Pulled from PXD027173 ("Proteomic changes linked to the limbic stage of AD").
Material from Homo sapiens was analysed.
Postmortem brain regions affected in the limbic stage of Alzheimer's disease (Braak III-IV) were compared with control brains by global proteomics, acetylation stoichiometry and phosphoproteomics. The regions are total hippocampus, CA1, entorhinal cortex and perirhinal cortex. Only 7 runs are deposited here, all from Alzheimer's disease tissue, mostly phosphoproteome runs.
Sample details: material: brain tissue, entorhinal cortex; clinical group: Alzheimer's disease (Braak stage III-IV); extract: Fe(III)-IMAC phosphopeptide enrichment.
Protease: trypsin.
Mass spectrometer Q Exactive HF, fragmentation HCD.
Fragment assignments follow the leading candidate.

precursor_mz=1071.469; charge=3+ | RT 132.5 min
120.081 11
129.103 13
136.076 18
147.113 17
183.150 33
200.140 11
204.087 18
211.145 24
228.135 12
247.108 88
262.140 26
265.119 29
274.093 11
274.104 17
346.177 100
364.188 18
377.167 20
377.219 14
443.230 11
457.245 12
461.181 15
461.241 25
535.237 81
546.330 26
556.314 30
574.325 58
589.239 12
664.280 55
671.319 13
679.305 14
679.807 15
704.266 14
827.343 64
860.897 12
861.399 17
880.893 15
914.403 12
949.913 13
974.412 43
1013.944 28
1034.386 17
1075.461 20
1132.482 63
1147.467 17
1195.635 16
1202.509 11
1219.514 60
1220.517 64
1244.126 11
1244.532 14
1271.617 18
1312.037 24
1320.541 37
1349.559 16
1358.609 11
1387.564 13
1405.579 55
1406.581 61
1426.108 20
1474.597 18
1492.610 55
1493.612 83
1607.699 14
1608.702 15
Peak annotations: 147.113 (y1), 262.140 (y2), 377.167 (y3), 535.237 (y5), 664.280 (y6), 827.343 (y7), 974.412 (y8), 1075.461 (y9), 1132.482 (y10), 1219.514 (y11), 1405.579 (y13), 1492.610 (y14), 265.119 (b2), 364.188 (b3), 461.241 (b4), 574.325 (b5), 1607.699 (b14), 129.103 (y1-H2O), 1387.564 (y13-H2O), 1474.597 (y14-H2O), 247.108 (b2-H2O), 346.177 (b3-H2O), 443.230 (b4-H2O), 556.314 (b5-H2O), 546.330 (a5), 183.150 (int(PL-CO)), 200.140 (int(VQ-CO)), 211.145 (int(PL)), 228.135 (int(VQ)), 274.104 (int(SGE)), 461.181 (int(PS[Phospho]PV)), 589.239 (int(PS[Phospho]PVQ)), 671.319 (int(PLPS[Phospho]PV)), 704.266 (int(PS[Phospho]PVQD)), 120.081 (immonium F), 136.076 (immonium Y), 1220.517 (y11 iso1), 1406.581 (y13 iso1), 1493.612 (y14 iso1), 1608.702 (b14 iso1)
Putative peptide: YTVPLPS[Phospho]PVQDSENLSGESGTFYEGTDDK - 75%; else YTVPLPSPVQDS[Phospho]ENLSGESGTFYEGTDDK - 25%
From protein: Microtubule-associated protein 2 (MAP2, P11137)